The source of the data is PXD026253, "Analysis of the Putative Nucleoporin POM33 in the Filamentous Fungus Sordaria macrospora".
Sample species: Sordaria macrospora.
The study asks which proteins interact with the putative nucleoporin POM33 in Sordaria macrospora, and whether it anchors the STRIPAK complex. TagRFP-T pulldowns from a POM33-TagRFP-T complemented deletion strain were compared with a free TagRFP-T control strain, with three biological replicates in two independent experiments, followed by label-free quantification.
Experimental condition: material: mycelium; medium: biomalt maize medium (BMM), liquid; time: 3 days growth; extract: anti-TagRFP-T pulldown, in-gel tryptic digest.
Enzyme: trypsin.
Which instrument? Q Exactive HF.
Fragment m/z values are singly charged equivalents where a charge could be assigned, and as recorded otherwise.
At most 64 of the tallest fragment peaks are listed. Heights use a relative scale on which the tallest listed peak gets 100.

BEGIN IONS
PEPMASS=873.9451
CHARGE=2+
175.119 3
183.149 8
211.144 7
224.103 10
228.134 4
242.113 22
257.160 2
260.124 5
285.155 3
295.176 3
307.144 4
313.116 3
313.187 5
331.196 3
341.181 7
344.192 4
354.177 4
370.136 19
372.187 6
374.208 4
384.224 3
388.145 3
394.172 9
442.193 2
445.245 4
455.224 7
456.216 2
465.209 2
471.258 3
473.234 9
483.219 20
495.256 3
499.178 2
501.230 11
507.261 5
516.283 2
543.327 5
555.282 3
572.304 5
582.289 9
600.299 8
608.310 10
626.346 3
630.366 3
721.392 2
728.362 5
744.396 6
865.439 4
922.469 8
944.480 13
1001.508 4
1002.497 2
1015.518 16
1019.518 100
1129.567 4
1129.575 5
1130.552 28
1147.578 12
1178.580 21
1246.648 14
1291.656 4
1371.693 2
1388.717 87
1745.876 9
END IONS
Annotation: 175.12 [y1 +R]; 543.33 [y5]; 744.40 [y7 +NS]; 944.48 [y9 +AE]; 1015.52 [y10 +A]; 1178.58 [y11 +Y]; 1291.66 [y12 +I]; 1388.72 [y13 +P]; 260.12 [b3 +AST]; 1371.69 [y13-NH3]; 242.11 [b3-H2O]; 341.18 [b4-H2O]; 865.44 [precursor-NH3++]; 374.21 [internal-PIY]; 445.25 [internal-PIYA]; 516.28 [internal-PIYAA]
Candidate: ASTVPIYAAENSPASIR 90%
Theoretical neutral mass: 1745.8948 Da; Matched intensity: 34%; Bonds covered: 9 of 16; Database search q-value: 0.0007; Taxon: Sordaria macrospora; Residues the ladder does not order: A1-T3, A9-E10, N11-S12, P13-I16